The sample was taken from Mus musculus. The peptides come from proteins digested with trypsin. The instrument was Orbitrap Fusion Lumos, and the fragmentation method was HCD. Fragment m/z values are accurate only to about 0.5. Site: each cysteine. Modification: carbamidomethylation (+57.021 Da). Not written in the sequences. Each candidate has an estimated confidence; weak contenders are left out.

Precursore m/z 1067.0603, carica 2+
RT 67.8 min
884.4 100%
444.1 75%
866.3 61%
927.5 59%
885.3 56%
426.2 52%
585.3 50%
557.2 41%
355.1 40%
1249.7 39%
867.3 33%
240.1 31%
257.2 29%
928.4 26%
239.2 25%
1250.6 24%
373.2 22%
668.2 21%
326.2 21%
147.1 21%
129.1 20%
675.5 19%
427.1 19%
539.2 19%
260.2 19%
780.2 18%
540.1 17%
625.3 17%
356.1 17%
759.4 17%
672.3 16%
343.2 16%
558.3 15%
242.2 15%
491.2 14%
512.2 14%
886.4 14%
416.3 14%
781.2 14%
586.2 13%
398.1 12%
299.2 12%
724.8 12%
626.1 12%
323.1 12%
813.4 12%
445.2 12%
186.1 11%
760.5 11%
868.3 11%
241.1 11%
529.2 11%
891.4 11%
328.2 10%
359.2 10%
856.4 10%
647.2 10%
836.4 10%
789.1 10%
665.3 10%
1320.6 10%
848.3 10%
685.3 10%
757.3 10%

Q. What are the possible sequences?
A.
1. EENAIQKAPGPAPASSPEVLK | confident, 99%

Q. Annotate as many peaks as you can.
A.
ion	m/z
y1	147.1
y2	260.2
y3	359.2
y5	585.3
y6	672.3
y7	759.4
y9	927.5
y13	1249.7
y13 2+	625.3
y14	1320.6
y16 2+	789.1
b3	373.2
b4	444.1
b5	557.2
b6	685.3
b7	813.4
b8	884.4
y1-H2O	129.1
y2-H2O	242.2
b3-H2O	355.1
b4-H2O	426.2
b5-H2O	539.2
b6-NH3	668.2
b8-H2O	866.3
a4	416.3
a5	529.2
a8	856.4
b4 13C	445.2
b5 13C	558.3
y5 13C	586.2
b8-H2O 13C	867.3
b8 13C	885.3
y9 13C	928.4
y13 13C	1250.6

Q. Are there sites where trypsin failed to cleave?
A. Yes, 1: after K7.

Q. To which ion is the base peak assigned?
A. Identity of m/z 884.4: b8 - the first 8 residues (EENAIQKA), charge 1+.